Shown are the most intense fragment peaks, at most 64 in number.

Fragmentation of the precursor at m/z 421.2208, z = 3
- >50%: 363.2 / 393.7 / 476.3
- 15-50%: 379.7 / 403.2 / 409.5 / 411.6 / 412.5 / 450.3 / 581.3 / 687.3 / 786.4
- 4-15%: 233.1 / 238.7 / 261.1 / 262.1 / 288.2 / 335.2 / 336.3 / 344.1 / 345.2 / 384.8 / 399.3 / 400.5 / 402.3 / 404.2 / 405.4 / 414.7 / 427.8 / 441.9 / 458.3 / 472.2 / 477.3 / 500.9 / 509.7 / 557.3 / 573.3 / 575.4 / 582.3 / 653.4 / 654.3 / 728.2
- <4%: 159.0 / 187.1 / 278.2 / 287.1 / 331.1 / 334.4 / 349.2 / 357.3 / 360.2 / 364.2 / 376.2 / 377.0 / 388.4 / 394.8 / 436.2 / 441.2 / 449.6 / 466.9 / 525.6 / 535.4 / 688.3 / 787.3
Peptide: REDATNVLTSR (0.99)
Calculated mass: 1260.6422 Da | Observed mass: 1260.641 Da
Fragment assignments: 363.2 is y3; 476.3 is y4; 238.7 is y4²⁺; 575.4 is y5; 288.2 is y5²⁺; 472.2 is b4; 573.3 is b5; 287.1 is b5²⁺; 687.3 is b6; 344.1 is b6²⁺; 786.4 is b7; 393.7 is b7²⁺; 450.3 is b8²⁺; 500.9 is b9²⁺; 458.3 is y4-H2O; 335.2 is b6-H2O²⁺; 384.8 is b7-H2O²⁺; 345.2 is y6²⁺ or y3-H2O; 364.2 is y3 M+1; 477.3 is y4 M+1; 688.3 is b6 M+1; 787.3 is b7 M+1

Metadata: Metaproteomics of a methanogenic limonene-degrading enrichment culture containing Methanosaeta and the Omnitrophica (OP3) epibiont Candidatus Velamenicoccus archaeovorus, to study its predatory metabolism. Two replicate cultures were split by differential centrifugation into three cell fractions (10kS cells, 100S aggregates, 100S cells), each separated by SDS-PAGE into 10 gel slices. Recorded for this sample: run type: fraction series; organism: Methanosaeta and Candidatus Velamenicoccus archaeovorus (enrichment culture); material: cells; medium: methanogenic medium with limonene as carbon source; extract: 10 000 S pellet (10kS cells); fraction: gel slice 02. The sample was digested using trypsin. Fragmentation was carried out by CID, with LTQ Orbitrap Velos as the instrument. The fragment scans are low resolution (about ±0.5 m/z).